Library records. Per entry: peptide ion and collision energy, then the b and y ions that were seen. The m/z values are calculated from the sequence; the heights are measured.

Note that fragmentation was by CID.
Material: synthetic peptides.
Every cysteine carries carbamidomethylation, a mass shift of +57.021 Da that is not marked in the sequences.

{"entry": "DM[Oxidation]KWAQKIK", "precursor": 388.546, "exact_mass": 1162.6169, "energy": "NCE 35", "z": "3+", "mz": [130.602, 147.113, 258.679, 260.197, 263.070, 289.126, 294.197, 324.644, 451.285, 452.721, 509.263, 516.350, 524.802, 577.244, 587.388, 648.281, 773.467], "intensity": [24, 21, 9, 24, 9, 6, 12, 15, 100, 18, 38, 21, 18, 3, 9, 6, 6], "ion": ["y2²⁺", "y1", "y4²⁺", "y2", "b2", "b4²⁺", "y5²⁺", "b5²⁺", "y7²⁺", "b7²⁺", "b8²⁺", "y4", "y8²⁺", "b4", "y5", "b5", "y6"]}

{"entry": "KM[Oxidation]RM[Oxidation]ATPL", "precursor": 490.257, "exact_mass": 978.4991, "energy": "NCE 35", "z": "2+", "mz": [229.155, 376.183, 424.710, 426.209, 751.359, 851.411], "intensity": [100, 17, 8, 67, 33, 17], "ion": ["y2", "b6²⁺", "b7²⁺", "y7²⁺", "b6", "y7"]}

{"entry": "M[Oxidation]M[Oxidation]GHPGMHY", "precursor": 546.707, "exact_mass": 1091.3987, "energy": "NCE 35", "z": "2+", "mz": [182.081, 295.078, 319.140, 371.160, 387.640, 450.181, 456.170, 473.189, 489.158, 507.202, 604.255, 741.314, 774.273, 798.335, 911.332], "intensity": [9, 9, 19, 6, 6, 3, 100, 16, 75, 53, 88, 6, 16, 31, 9], "ion": ["y1", "b2", "y2", "y6²⁺", "b7²⁺", "y3", "b8²⁺", "y8²⁺", "b4", "y4", "y5", "y6", "b7", "y7", "b8"]}

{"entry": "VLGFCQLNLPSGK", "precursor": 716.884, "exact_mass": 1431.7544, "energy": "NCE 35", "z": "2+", "mz": [213.160, 270.181, 291.166, 364.719, 388.219, 417.250, 501.303, 508.763, 577.280, 582.298, 610.808, 615.346, 667.350, 705.339, 728.430, 818.423, 856.489, 932.466, 1016.519, 1045.550, 1142.603, 1163.588, 1220.609, 1229.635, 1286.656], "intensity": [4, 2, 6, 3, 100, 5, 25, 10, 4, 5, 22, 30, 19, 7, 12, 13, 15, 11, 37, 67, 3, 5, 34, 4, 3], "ion": ["b2", "b3", "y3", "y7²⁺", "y4", "b4", "y5", "y9²⁺", "b5", "y10²⁺", "y11²⁺", "y6", "y12²⁺", "b6", "y7", "b7", "y8", "b8", "y9", "b9", "b10", "y10", "y11", "b11", "b12"]}

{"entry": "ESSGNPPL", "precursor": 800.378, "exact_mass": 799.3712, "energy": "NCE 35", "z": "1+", "mz": [229.155, 326.207, 440.250, 475.178, 572.231, 584.304], "intensity": [4, 100, 3, 4, 9, 4], "ion": ["y2", "y3", "y4", "b5", "b6", "y6"]}

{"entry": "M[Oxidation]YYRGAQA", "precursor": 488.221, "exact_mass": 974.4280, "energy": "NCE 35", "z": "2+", "mz": [218.114, 311.106, 346.172, 379.668, 414.704, 443.697, 474.169, 502.273, 630.270, 665.337, 687.292, 758.329, 828.400], "intensity": [4, 4, 3, 6, 2, 100, 3, 6, 4, 8, 2, 16, 1], "ion": ["y2", "b2", "y4", "b6²⁺", "y7²⁺", "b7²⁺", "b3", "y5", "b4", "y6", "b5", "b6", "y7"]}

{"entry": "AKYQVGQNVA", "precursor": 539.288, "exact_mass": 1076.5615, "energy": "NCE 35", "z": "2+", "mz": [189.123, 200.139, 303.166, 431.225, 445.230, 488.246, 491.261, 494.764, 503.769, 587.315, 590.330, 647.351, 715.373, 775.410, 878.437, 889.453], "intensity": [1, 10, 5, 2, 6, 20, 15, 100, 4, 16, 34, 3, 2, 12, 24, 7], "ion": ["y2", "b2", "y3", "y4", "b8²⁺", "y5", "b4", "b9²⁺", "y9²⁺", "y6", "b5", "b6", "y7", "b7", "y8", "b8"]}

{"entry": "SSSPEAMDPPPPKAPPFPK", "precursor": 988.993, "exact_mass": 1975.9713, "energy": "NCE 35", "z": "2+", "mz": [488.287, 489.792, 559.236, 585.340, 586.845, 656.377, 690.276, 745.353, 805.303, 858.445, 867.414, 902.356, 978.577, 1075.630, 1172.683, 1287.710, 1392.646, 1418.750, 1733.820], "intensity": [1, 1, 1, 8, 6, 2, 2, 2, 30, 5, 3, 3, 3, 4, 100, 4, 5, 2, 2], "ion": ["y4", "y9²⁺", "b6", "y5", "y11²⁺", "y6", "b7", "b15²⁺", "b8", "y16²⁺", "b17²⁺", "b9", "y9", "y10", "y11", "y12", "b14", "y13", "b17"]}

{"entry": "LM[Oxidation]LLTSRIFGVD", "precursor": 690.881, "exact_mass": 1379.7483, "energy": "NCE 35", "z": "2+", "mz": [233.113, 261.127, 290.135, 374.211, 437.203, 472.784, 487.295, 546.318, 550.287, 560.822, 574.828, 588.343, 624.363, 634.339, 706.388, 793.420, 831.476, 894.468, 944.560, 1007.552, 1091.628, 1120.636, 1148.650], "intensity": [3, 6, 4, 9, 11, 2, 5, 5, 3, 4, 21, 3, 100, 2, 4, 10, 7, 22, 29, 10, 30, 16, 9], "ion": ["y2", "b2", "y3", "b3", "y4", "b8²⁺", "b4", "b9²⁺", "y5", "y10²⁺", "b10²⁺", "b5", "b11²⁺", "y11²⁺", "y6", "y7", "b7", "y8", "b8", "y9", "b9", "y10", "b10"]}